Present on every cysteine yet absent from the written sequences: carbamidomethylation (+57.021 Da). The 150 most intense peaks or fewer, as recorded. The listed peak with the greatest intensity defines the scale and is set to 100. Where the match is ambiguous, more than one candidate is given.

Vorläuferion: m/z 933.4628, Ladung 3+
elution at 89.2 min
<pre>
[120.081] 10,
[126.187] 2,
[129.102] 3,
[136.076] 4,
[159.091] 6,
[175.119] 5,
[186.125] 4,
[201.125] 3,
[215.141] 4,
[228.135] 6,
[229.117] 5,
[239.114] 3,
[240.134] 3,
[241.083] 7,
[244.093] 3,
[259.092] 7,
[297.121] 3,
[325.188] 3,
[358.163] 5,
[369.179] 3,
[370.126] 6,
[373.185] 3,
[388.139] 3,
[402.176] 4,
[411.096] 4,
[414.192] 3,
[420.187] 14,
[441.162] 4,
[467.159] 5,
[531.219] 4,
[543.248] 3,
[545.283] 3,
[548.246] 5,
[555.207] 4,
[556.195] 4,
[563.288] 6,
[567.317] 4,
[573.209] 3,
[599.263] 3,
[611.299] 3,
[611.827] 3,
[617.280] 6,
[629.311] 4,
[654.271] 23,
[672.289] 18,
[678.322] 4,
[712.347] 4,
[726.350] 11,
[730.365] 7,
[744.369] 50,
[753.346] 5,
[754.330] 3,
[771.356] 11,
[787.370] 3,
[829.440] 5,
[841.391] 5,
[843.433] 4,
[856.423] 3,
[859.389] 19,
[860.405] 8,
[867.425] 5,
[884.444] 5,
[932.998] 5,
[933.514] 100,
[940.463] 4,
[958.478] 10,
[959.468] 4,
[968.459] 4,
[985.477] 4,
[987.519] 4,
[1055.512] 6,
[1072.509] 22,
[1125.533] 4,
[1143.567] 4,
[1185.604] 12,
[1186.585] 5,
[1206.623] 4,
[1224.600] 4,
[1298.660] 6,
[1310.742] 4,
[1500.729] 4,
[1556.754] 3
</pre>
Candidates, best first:
  EEEANVVLTGTVEEILNVDPVQHTY (99%)
Mods: none; Calculated mass: 2797.3658 Da; Precursor mass error: +0.3 ppm; Matched intensity: 57%; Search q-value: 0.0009; Protein: Agrin (AGRN, O00468); Location: 40-64; Order not shown by the fragments: A4-N5, G10-T11, P20-V21, H23-Y25
Assignments: 420.19 y3, 548.25 y4, 744.37 y6, 859.39 y7, 958.48 y8, 1072.51 y9, 1185.60 y10, 1298.66 y11, 1556.75 y13, 259.09 b2, 388.14 b3, 573.21 b5, 672.29 b6, 771.36 b7, 884.44 b8, 985.48 b9, 1143.57 b11, 1500.73 b14, 402.18 y3-H2O, 531.22 y4-NH3, 629.31 y5-H2O, 726.35 y6-H2O, 841.39 y7-H2O, 940.46 y8-H2O, 241.08 b2-H2O, 370.13 b3-H2O, 441.16 b4-H2O, 555.21 b5-H2O, 556.20 b5-NH3, 654.27 b6-H2O, 753.35 b7-H2O, 754.33 b7-NH3, 867.43 b8-NH3, 968.46 b9-NH3, 1125.53 b11-H2O, 1224.60 b12-H2O, 201.13 internal-TV, 215.14 internal-LT, 228.14 internal-LN, 229.12 internal-VE, 239.11 internal-HT, 325.19 internal-PVQ, 358.16 internal-VEE, 136.08 Imm-Y

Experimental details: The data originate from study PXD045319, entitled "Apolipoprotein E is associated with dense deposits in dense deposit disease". Organism(s): Homo sapiens. The protein sample was treated with trypsin for digestion.